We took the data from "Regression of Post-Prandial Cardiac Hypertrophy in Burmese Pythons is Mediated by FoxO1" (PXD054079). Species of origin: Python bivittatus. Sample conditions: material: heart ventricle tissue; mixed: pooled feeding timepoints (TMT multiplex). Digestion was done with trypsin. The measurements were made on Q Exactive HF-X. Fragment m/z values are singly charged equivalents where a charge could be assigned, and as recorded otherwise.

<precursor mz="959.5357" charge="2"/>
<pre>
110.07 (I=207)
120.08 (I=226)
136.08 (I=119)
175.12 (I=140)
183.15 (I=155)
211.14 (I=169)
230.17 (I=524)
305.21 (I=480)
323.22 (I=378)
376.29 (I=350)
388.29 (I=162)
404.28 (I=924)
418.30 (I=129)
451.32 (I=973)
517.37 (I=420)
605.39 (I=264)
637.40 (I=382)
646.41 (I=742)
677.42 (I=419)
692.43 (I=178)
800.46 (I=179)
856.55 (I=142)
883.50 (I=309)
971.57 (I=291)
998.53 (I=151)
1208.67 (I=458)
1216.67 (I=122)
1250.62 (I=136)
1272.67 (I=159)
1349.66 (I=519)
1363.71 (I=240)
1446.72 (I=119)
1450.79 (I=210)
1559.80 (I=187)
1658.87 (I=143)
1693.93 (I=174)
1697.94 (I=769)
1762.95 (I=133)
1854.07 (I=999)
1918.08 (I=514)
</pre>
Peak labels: y1 +K[TMTpro] = 451.32, y2 +W = 637.40, y3 +Y = 800.46, y7 = 1272.67, b1 +[TMTpro]-V = 404.28, b2 +I = 517.37, b3 +E = 646.41, b5 +PI = 856.55, b6 +D = 971.57, y4-CH4SO = 883.50, y5-CH4SO = 998.53, y7-CH4SO = 1208.67, y9-CH4SO = 1450.79, a1 = 376.29, p = 1918.08, Y immonium = 136.08, whole tag = 305.21
ID: [TMTpro]-VIEPIDM[Oxidation]YWK[TMTpro]
Probability correct: 99%
Modified residues: a TMTpro tag on the N-terminus, oxidation on M7 and a TMTpro tag on K10
Formula: C78[13C]14H142N14[15N]4O23S
Theoretical neutral mass: 1917.0567 Da
Share of listed intensity explained: 51%
Protein's organism: Python bivittatus
Order taken from the database: P4-I5